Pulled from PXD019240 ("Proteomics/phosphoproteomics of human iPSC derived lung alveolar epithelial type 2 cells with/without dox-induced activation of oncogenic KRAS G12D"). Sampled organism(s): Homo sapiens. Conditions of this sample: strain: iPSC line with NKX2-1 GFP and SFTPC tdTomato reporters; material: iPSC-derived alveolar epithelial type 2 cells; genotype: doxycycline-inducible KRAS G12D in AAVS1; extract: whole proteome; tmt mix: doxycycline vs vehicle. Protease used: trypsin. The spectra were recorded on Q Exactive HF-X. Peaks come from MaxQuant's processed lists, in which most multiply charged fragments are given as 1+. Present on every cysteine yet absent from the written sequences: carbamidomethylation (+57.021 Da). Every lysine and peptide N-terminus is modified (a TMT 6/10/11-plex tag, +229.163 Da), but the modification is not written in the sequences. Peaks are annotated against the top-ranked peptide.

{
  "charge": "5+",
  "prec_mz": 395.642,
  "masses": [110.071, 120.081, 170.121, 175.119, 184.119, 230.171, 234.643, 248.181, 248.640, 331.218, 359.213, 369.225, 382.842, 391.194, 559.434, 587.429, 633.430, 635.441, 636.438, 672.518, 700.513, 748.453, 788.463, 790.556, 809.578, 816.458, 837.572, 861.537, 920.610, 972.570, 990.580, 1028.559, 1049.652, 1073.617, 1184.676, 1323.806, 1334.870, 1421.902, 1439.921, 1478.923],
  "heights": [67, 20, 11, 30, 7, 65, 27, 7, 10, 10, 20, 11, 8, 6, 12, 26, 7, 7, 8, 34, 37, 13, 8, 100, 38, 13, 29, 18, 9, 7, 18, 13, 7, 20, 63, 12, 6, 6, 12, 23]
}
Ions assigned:
175.119	y1 +R
391.194	y3 +SE
748.453	y4 +K
861.537	y5 +L
990.580	y6 +E
587.429	b1 +K
700.513	b2 +L
837.572	b3 +H
972.570	y6-H2O
1073.617	y7-CH4SO
920.610	b4-CH4SO
1049.652	b5-CH4SO
559.434	a1
672.518	a2
809.578	a3
382.842	precursor-CH4SO⁵⁺
110.071	imm H
230.171	intact tag
Suggested sequence: KLHM[Oxidation]ELKSER
Confidence in the match: near certain, 99%
PTMs: oxidation on M4
Elemental formula: C78[13C]12H155N20[15N]3O23S
Backbone bonds with an ion: 8 of 9
Measured neutral mass: 1973.174 Da
Order not shown by the fragments: S8-E9